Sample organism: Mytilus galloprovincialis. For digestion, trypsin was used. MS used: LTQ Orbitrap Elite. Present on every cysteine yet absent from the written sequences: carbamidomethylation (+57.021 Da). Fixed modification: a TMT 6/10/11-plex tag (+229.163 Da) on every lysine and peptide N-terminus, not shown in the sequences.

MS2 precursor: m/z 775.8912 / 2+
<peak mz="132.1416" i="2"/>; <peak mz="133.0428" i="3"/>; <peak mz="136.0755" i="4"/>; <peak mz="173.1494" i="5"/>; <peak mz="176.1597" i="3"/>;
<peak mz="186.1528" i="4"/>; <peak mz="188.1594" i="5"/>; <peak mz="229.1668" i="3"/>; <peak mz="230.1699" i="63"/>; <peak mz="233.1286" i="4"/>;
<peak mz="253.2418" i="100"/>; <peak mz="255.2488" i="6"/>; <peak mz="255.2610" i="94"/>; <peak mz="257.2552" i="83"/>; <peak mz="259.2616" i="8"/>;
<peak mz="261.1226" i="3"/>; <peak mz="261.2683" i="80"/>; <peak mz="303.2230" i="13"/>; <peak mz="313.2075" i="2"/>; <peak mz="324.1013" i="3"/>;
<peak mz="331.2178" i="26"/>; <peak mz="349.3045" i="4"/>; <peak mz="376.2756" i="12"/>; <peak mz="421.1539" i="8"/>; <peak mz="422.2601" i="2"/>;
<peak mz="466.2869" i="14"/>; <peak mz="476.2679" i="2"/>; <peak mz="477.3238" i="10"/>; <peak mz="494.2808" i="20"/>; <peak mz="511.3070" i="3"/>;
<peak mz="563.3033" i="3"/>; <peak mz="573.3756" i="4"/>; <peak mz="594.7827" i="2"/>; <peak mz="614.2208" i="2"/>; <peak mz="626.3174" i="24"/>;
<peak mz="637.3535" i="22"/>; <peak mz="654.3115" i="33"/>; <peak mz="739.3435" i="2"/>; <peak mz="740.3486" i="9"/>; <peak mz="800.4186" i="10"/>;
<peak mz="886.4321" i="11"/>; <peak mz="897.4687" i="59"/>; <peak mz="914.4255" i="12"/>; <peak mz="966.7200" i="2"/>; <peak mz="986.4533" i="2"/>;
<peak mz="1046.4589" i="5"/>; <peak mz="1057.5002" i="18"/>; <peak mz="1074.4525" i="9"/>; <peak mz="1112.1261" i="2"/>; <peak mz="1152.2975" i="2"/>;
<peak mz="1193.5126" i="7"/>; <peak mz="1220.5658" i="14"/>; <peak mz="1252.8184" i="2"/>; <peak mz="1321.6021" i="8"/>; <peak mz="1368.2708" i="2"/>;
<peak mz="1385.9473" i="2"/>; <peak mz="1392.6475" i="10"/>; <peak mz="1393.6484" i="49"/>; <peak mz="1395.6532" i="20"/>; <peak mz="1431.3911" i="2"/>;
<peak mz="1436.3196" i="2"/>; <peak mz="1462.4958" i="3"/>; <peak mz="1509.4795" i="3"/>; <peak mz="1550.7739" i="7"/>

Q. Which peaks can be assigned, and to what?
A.
imm(C(cam)) 133.04
imm(Y) 136.08
cleaved tag 230.17
a1 303.22
b1 331.22
y1 376.28
YCP internal 421.15
a2 466.29
b2-H2O 476.27
y2 477.32
b2 494.28
a3 626.32
y3 637.35
b3 654.31
y4 800.42
a5 886.43
y5 897.47
b5 914.43
a6 1046.46
y6 1057.50
b6 1074.45
y7 1220.57
parent 1550.77

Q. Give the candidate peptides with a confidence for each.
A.
#1 TYCPYCTK (confidence 99%)

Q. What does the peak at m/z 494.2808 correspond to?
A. mz=494.2808; ion=b2; description=the first 2 residues (TY), charge 1+

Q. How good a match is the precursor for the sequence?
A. From the calculated m/z, 775.8910, an error of +0.2 ppm follows.

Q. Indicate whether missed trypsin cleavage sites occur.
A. Zero missed sites.

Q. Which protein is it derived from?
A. Glutaredoxin 3 (MGAL_10B007503, A0A8B6F9G8), residues 23 to 30.